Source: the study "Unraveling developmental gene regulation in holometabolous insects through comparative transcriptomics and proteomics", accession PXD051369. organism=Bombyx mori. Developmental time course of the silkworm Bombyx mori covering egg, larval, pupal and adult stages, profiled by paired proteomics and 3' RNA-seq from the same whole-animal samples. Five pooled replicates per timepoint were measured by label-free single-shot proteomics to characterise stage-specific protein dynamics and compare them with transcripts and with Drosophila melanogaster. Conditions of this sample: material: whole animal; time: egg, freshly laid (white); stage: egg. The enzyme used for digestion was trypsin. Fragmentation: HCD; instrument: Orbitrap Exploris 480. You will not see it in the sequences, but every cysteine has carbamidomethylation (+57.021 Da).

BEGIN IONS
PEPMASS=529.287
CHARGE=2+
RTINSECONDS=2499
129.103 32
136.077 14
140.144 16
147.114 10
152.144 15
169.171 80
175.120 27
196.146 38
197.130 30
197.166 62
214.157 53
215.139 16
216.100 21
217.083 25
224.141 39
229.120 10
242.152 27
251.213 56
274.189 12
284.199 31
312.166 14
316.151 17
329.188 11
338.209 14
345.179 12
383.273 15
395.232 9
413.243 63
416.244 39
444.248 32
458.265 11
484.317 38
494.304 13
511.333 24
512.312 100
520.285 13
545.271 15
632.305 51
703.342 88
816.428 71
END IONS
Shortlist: {"QLIASESPGR": "almost certain"}
Share of listed intensity explained: 33%; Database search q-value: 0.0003; Source protein: Peptidoglycan recognition protein (Q9XTN0); Protein positions: 165-174; Protein's organism: Bombyx mori; Measured neutral mass: 1056.559 Da; Stretches of unproven order: Q1-L2, E6-G9
Peaks accounted for:
- y1, 175.12
- a2, 214.16
- b2-H2O, 224.14
- b2, 242.15
- y3-NH3, 312.17
- b3-NH3, 338.21
- precursor-H2O 2+, 520.29
- y5, 545.27
- y6, 632.31
- y7, 703.34
- y8, 816.43